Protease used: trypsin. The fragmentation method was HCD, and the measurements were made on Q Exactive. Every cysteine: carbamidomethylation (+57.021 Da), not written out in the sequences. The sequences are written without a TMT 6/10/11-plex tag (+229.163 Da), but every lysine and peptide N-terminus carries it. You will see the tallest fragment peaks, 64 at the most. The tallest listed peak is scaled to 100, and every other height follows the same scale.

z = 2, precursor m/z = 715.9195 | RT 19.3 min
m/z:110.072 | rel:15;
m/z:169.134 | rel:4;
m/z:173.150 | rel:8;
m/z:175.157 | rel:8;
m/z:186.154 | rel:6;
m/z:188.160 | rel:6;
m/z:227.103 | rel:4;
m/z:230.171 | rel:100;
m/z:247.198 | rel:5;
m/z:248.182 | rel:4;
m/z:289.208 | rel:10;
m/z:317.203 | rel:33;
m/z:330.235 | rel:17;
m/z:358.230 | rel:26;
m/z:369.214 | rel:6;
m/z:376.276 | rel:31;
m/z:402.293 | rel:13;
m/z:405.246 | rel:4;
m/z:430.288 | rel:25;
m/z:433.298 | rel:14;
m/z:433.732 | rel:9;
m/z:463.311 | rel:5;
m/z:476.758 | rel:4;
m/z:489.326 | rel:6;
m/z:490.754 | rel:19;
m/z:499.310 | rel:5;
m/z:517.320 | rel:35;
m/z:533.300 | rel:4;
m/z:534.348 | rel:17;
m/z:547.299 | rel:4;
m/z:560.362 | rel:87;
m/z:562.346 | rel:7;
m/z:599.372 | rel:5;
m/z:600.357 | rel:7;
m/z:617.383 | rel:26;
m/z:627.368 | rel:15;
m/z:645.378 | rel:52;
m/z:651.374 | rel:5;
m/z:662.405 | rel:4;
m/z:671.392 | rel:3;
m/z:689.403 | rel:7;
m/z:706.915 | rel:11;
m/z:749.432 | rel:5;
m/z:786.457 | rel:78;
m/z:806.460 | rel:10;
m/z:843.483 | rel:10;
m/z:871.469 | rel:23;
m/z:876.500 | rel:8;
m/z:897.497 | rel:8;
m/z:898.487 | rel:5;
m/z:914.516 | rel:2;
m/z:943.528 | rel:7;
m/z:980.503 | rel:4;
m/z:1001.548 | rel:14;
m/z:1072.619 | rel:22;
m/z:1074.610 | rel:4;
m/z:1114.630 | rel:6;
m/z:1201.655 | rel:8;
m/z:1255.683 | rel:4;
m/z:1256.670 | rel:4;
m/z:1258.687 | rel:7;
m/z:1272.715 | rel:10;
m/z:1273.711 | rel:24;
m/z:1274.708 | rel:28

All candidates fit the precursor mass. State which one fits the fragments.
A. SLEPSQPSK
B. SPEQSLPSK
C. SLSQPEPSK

C
Matched b and y ion counts: 8 for A, 6 for B and 13 for C.

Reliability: 0.99
Matched peaks: y1+ 376.276 | y2+ 463.311 | y3+ 560.362 | y4+ 689.403 | y5+ 786.457 | y6+ 914.516 | y7+ 1001.548 | y8+ 1114.630 | b1+ 317.203 | b2+ 430.288 | b3+ 517.320 | b4+ 645.378 | b6+ 871.469 | y4-H2O+ 671.392 | y6-NH3+ 897.497 | b3-H2O+ 499.310 | b4-H2O+ 627.368 | a1+ 289.208 | a2+ 402.293 | a3+ 489.326 | a4+ 617.383 | a6+ 843.483 | precursor-H2O++ 706.915 | internal-PE 227.103 | tag ion 230.171